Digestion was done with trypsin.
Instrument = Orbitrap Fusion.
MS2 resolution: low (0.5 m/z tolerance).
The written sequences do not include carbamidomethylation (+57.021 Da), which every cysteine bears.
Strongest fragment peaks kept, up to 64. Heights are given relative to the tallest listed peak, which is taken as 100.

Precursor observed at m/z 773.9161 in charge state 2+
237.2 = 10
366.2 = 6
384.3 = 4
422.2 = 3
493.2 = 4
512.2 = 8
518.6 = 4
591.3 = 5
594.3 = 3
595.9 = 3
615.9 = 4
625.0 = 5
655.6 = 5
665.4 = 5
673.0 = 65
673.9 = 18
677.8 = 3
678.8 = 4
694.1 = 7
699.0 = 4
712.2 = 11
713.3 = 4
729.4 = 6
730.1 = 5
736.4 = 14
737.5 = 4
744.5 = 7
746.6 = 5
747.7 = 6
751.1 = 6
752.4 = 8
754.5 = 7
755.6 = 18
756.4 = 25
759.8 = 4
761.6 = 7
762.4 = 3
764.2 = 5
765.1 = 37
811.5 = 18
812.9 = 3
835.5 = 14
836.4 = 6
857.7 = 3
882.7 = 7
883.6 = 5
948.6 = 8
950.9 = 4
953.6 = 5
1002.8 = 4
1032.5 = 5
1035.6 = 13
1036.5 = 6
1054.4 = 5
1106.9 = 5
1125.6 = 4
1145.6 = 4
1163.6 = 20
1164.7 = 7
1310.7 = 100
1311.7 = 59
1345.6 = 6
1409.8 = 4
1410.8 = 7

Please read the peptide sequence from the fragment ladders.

The precursor m/z of 773.9161 at charge 2+ translates to a neutral mass of 1545.818 Da.

Series: y; read from: C-terminus; start: water plus a proton (19.018):
y? 422.2: +403.2 = a gap of unknown composition
y? 493.2: +71.0 = A
y? 594.3: +101.1 = T
y? 665.4: +71.1 = A
y? 736.4: +71.0 = A
y? 835.5: +99.1 = V
y? 948.6: +113.1 = L/I
y? 1035.6: +87.0 = S
y? 1163.6: +128.0 = a gap, perhaps K/Q, or A + G
y? 1310.7: +147.1 = F
y? 1409.8: +99.1 = V
MH+ exceeds the last y ion by 137.0, corresponding to H

Beginning at a proton (1.007), read the b ions from the N-terminus:
b2 237.2: +236.2 = a gap, perhaps H + V
b3 384.3: +147.1 = F
b? 512.2: +127.9 = a gap, perhaps K/Q, or A + G
b? 712.2: +200.0 = a gap, perhaps A + E, or L/I + S, or T + V
b? 811.5: +99.3 = V
b? 953.6: +142.1 = possibly A + A
b? 1125.6: +172.0 = a gap, perhaps A + T, or D + G
Beyond the last b ion, up to the whole peptide (MH+, less water): 403.2 = a gap of unknown composition

Combined: HVF<gap 127.9>SLVAATA<gap 403.2>. These steps give only the mass of each gap. L stands for leucine or isoleucine, which have the same mass.

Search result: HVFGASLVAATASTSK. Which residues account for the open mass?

127.9 = GA (calculated 128.059)
403.2 = STSK (calculated 403.207)
Its calculated mass is 1545.815 Da, and the precursor gives 1545.818.

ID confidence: confident
Assigned peaks:
b2+ 237.2
b3-H2O+ 366.2
b3+ 384.3
y4+ 422.2
y5+ 493.2
b5+ 512.2
y6+ 594.3
y7+ 665.4
b7+ 712.2
b7+ isotope 713.3
y8+ 736.4
y8+ isotope 737.5
parent-H2O++ 765.1
b8+ 811.5
y9+ 835.5
y9+ isotope 836.4
y10+ 948.6
b10+ 953.6
y11+ 1035.6
b12+ 1125.6
y13-H2O+ 1145.6
y13+ 1163.6
y13+ isotope 1164.7
y14+ 1310.7
y14+ isotope 1311.7
y15+ 1409.8